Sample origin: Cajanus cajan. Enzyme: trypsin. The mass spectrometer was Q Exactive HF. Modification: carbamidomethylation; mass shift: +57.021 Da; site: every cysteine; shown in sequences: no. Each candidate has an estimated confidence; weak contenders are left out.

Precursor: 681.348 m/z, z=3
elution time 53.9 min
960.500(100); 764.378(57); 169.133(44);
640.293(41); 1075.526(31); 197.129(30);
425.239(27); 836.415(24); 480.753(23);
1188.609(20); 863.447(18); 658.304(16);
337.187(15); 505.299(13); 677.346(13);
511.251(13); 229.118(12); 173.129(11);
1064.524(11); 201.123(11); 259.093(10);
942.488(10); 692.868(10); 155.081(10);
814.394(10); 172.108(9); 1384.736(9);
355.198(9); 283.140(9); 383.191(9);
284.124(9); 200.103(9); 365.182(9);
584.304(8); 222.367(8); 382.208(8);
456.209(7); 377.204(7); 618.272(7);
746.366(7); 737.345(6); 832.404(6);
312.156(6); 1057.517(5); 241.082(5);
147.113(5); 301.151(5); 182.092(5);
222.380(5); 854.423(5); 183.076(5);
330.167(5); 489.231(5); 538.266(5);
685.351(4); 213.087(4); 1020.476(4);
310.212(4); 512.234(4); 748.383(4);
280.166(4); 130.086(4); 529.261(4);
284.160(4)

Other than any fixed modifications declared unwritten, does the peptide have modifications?
Negative.

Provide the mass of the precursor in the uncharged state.
2041.022 Da, i.e. (m/z − 1.00728) × 3.

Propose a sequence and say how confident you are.
QATVEEPVIDPVSGDKTEK
P(correct): 99%

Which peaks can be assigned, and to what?
130.086 → y1-NH3
147.113 → y1
169.133 → internal PV-CO
172.108 → a2
173.129 → internal TV-CO
182.092 → b2-H2O
183.076 → b2-NH3
197.129 → internal PV
200.103 → b2
201.123 → internal TV
213.087 → internal DP
229.118 → internal VE
241.082 → internal EE-H2O
259.093 → internal EE
283.140 → b3-H2O
284.124 → b3-NH3
284.160 → internal PVS
301.151 → b3
310.212 → internal PVI
312.156 → internal DPV
330.167 → internal TVE
377.204 → y3
382.208 → b4-H2O
383.191 → b4-NH3
425.239 → internal PVID
456.209 → internal PVSGD
480.753 → y9^2+
505.299 → y4
511.251 → b5-H2O
512.234 → b5-NH3
529.261 → b5
538.266 → y10^2+
584.304 → internal PVSGDK
640.293 → b6-H2O
658.304 → b6
677.346 → y6
692.868 → y13^2+
737.345 → b7-H2O
746.366 → y7-H2O
748.383 → y14-H2O^2+
764.378 → y7
836.415 → b8-H2O
854.423 → b8
863.447 → y8
942.488 → y9-H2O
960.500 → y9
1057.517 → y10-H2O
1064.524 → b10-H2O
1075.526 → y10
1188.609 → y11
1384.736 → y13